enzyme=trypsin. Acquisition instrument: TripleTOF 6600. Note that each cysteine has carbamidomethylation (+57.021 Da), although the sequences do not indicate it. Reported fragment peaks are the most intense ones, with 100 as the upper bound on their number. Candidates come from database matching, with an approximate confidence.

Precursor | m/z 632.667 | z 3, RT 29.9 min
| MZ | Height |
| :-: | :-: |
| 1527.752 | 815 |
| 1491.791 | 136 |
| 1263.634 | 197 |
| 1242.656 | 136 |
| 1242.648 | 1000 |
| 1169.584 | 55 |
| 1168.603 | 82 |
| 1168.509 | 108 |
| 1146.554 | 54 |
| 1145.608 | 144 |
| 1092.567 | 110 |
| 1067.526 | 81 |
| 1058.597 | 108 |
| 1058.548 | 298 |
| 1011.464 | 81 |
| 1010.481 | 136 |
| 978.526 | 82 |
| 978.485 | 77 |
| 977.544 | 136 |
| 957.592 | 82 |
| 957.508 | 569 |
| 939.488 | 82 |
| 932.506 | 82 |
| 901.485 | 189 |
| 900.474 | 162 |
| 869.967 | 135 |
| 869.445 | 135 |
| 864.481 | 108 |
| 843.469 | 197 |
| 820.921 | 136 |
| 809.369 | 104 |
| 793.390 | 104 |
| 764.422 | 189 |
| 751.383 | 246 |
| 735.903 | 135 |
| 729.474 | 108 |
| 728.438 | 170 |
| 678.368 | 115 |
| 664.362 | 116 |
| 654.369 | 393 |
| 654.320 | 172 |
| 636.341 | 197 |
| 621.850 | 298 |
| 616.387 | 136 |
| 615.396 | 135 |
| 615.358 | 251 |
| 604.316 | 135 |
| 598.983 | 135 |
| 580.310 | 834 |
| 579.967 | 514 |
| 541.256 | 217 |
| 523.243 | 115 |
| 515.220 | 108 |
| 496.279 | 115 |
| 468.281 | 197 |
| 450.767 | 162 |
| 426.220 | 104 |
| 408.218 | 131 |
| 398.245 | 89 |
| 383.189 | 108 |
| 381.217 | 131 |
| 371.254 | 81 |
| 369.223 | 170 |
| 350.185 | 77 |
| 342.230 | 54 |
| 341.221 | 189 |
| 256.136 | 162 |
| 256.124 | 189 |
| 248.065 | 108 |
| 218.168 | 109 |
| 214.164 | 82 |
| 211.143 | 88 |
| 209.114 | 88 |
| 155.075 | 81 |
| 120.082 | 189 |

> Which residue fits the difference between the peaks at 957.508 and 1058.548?
Observed difference: 101.040. Matching residue: threonine (T). Residue mass: 101.048.

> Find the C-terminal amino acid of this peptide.
K (lysine).

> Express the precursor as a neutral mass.
1894.979 Da, the result of (m/z minus 1.00728) times 3.

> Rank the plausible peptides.
TGPLGDLPSTGGDIFIHAK
Match confidence: high, 99%

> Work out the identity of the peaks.
immonium F (120.082) | b3 (256.124) | PLGD internal (383.189) | b5-18 (408.218) | y4 (468.281) | b6-18 (523.243) | b6 (541.256) | y18^3 (598.983) | y5 (615.358) | b7-18 (636.341) | y13^2 (678.368) | y6 (728.438) | b8 (751.383) | y16^2 (820.921) | y7 (843.469) | y17^2 (869.445) | y8 (900.474) | b10 (939.488) | y9 (957.508) | b11-18 (978.485) | y10 (1058.548) | y11 (1145.608) | y12 (1242.648) | b14-18 (1263.634) | y15 (1527.752)